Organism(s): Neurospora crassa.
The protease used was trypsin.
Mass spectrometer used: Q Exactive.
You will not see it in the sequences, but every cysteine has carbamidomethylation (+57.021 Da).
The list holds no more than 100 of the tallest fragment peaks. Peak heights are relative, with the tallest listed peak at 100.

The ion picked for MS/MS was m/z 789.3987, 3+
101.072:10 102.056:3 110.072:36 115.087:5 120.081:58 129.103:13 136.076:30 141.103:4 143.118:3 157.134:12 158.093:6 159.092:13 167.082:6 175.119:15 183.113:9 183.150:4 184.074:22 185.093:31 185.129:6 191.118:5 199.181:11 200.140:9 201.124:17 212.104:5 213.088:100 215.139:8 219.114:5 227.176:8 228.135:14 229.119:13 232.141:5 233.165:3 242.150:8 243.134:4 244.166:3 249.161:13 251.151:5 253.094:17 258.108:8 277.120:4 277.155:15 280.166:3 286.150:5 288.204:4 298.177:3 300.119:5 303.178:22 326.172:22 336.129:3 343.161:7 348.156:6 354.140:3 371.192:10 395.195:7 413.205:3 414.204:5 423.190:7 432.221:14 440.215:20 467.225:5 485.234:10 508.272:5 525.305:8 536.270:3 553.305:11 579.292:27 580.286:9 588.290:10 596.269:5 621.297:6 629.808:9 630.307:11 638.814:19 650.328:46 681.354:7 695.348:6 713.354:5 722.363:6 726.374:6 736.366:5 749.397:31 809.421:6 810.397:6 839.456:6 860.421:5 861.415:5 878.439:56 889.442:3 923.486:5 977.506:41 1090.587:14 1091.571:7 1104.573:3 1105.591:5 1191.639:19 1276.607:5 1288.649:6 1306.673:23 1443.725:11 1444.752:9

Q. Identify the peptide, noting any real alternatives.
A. PDINLQEIHDTLVEVAFEAGR - probable

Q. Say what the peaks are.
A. 175.119 y1; 232.141 y2; 303.178 y3; 432.221 y4; 579.292 y5; 650.328 y6; 749.397 y7; 878.439 y8; 977.506 y9; 1090.587 y10; 1191.639 y11; 1306.673 y12; 1443.725 y13; 722.363 y13²⁺; 213.088 b2; 326.172 b3; 440.215 b4; 553.305 b5; 681.354 b6; 810.397 b7; 923.486 b8; 588.290 b10²⁺; 638.814 b11²⁺; 158.093 y1-NH3; 286.150 y3-NH3; 860.421 y8-H2O; 861.415 y8-NH3; 1288.649 y12-H2O; 713.354 y13-H2O²⁺; 423.190 b4-NH3; 536.270 b5-NH3; 629.808 b11-H2O²⁺; 630.307 b11-NH3²⁺; 185.093 a2; 298.177 a3; 525.305 a5; 191.118 AF-CO internal; 200.140 IN-CO internal; 201.124 DI-CO internal; 215.139 TL internal; 219.114 AF internal; 228.135 IN internal; 229.119 DI internal; 242.150 LQ internal; 243.134 EI internal; 251.151 IH internal; 253.094 HD internal; 258.108 QE internal; 277.120 FE internal; 336.129 HDT-H2O internal; 343.161 DIN internal; 348.156 AFE internal; 354.140 HDT internal; 371.192 LQE internal; 467.225 IHDT internal; 485.234 NLQE internal; 101.072 Imm-Q; 102.056 Imm-E; 110.072 Imm-H; 120.081 Imm-F

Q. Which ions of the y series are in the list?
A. y1, y2, y3, y4, y5, y6, y7, y8, y9, y10, y11, y12 and y13.

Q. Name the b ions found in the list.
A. b2, b3, b4, b5, b6, b7, b8, b10 and b11.